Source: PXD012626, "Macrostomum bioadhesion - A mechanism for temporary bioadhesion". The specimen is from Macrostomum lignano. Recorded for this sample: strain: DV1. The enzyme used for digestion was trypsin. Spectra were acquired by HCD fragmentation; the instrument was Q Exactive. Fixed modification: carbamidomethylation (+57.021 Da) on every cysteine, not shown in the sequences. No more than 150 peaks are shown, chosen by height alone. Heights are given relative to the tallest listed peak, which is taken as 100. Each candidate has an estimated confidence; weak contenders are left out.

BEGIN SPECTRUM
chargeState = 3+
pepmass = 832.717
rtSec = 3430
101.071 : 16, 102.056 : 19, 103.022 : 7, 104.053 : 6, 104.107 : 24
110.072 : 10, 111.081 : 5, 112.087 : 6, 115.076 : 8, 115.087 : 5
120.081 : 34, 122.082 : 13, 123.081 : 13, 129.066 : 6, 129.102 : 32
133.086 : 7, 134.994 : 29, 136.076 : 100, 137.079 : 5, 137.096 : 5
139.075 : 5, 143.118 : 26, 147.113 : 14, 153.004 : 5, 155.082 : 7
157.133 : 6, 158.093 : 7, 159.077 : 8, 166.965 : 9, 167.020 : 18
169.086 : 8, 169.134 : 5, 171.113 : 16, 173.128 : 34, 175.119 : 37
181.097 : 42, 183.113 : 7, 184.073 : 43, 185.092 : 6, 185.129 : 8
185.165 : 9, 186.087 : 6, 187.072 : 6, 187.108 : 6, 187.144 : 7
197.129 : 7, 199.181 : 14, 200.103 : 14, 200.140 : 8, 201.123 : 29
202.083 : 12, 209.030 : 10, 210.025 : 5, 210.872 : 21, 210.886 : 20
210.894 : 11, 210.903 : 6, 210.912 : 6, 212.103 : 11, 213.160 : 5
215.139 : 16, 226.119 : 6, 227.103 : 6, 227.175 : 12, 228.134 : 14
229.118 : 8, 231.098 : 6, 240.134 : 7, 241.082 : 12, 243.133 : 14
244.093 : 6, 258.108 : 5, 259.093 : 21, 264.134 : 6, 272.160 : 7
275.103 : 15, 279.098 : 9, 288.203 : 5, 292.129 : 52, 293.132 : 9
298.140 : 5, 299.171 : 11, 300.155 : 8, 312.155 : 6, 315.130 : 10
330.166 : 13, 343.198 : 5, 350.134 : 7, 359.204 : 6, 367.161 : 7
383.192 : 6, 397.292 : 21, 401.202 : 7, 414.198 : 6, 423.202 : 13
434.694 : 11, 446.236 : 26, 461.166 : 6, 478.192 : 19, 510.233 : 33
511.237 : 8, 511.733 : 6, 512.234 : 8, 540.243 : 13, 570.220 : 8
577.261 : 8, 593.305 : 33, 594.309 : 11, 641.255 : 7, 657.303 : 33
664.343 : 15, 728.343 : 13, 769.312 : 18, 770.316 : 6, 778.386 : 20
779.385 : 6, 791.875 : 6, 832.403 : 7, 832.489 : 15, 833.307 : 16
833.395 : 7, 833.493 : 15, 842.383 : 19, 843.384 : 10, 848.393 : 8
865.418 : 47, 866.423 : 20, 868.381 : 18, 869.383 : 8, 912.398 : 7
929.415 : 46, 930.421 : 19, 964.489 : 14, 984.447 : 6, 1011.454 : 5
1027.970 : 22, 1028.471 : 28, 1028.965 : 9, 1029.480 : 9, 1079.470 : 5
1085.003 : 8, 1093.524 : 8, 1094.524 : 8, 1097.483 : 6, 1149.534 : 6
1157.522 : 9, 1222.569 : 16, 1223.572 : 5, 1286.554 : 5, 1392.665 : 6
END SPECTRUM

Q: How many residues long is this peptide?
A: Residues: 22.

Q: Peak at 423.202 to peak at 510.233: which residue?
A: The gap comes to 87.031. The residue that fits is serine (S), residue mass 87.032.

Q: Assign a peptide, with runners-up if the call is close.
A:
1. YQYDAQVATGIEEVSNAFSTM[Oxidation]R [near certain]

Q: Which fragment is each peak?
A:
- Y immonium, 136.076
- b2, 292.129
- y8-CH4SO, 865.418
- y8, 929.415
- y1, 175.119
- F immonium, 120.081
- y4, 510.233
- y5-CH4SO, 593.305
- y5, 657.303
- y4-CH4SO, 446.236
- y8-CH4SO isotope, 866.423
- y7-CH4SO, 778.386
- y8 isotope, 930.421
- y7, 842.383
- E immonium, 102.056
- int. QYDA, 478.192
- b7, 868.381
- b6, 769.312
- Q immonium, 101.071
- y11-CH4SO, 1222.569
- y6-CH4SO, 664.343
- b2-NH3, 275.103
- y9-CH4SO, 964.489
- y6, 728.343
- y3, 423.202
- y3^2, 212.103
- y5-CH4SO isotope, 594.309
- int. AQV, 299.171
- int. DAQ, 315.130
- y7 isotope, 843.384
- b2 isotope, 293.132
- y10, 1157.522
- y4 isotope, 511.237
- y10-CH4SO, 1093.524
- b7 isotope, 869.383
- b4, 570.220
- int. GIE, 300.155
- y10-CH4SO isotope, 1094.524
- b5, 641.255
- y8-NH3, 912.398
- y1-NH3, 158.093
- int. YDA, 350.134
- int. TGIE, 401.202
- int. VAT, 272.160
- y3-CH4SO, 359.204
- int. DAQV, 414.198
- R-NH3 immonium, 112.087
- b6 isotope, 770.316
- b10, 1097.483
- M immonium, 104.053
- y7-CH4SO isotope, 779.385
- a2, 264.134
- b10-H2O, 1079.470
- y11, 1286.554
- int. ATGI, 343.198
- y9-NH3, 1011.454
- y11-CH4SO isotope, 1223.572
- Y immonium isotope, 137.079

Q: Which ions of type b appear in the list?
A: b2, b4, b5, b6, b7 and b10.